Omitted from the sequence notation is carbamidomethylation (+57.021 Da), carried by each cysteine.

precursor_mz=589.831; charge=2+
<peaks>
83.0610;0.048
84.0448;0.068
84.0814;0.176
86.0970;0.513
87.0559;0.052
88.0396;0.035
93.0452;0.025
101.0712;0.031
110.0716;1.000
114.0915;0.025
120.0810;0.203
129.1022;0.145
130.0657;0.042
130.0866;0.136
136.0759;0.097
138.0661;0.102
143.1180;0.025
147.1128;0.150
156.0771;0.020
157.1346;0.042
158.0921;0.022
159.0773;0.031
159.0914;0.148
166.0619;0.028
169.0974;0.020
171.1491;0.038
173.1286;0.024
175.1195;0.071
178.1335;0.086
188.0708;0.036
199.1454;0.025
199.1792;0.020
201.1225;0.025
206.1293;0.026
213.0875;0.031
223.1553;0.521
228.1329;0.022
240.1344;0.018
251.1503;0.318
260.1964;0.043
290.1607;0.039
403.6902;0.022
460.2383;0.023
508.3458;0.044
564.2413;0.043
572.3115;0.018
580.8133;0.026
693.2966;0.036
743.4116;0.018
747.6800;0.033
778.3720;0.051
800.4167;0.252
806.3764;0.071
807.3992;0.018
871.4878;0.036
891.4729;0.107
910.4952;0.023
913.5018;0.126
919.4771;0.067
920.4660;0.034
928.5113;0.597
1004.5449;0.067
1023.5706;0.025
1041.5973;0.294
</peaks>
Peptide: HLGAYELLLK plus a sodium ion in place of a proton (+21.982 Da), site not determined [90%]
Protein match: Inter-alpha-trypsin inhibitor heavy chain H4 (ITIH4, Q3T052)
Fragment annotation: imm. K-NH3 (84.0814) | imm. L/I (86.0970) | imm. H (110.0716) | y1-H2O (129.1022) | y1-NH3 (130.0866) | imm. Y (136.0759) | y1 (147.1128) | a2 (223.1553) | b2 (251.1503) | y2 (260.1964) | b3-H2O (290.1607) | b7^2 (403.6902) | b8^2 (460.2383) | b6 (693.2966) | b7 (806.3764) | y7 (871.4878) | y8-H2O (910.4952) | y8 (928.5113) | y9 (1041.5973)

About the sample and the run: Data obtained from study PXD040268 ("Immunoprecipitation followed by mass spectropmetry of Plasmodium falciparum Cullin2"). Taxonomy: Plasmodium falciparum 3D7. Conditions of this sample: material: asexual blood-stage parasites (saponin-isolated); extract: anti-HA immunoprecipitate. Digestion was done with trypsin. Recorded with HCD fragmentation (instrument: Q Exactive HF).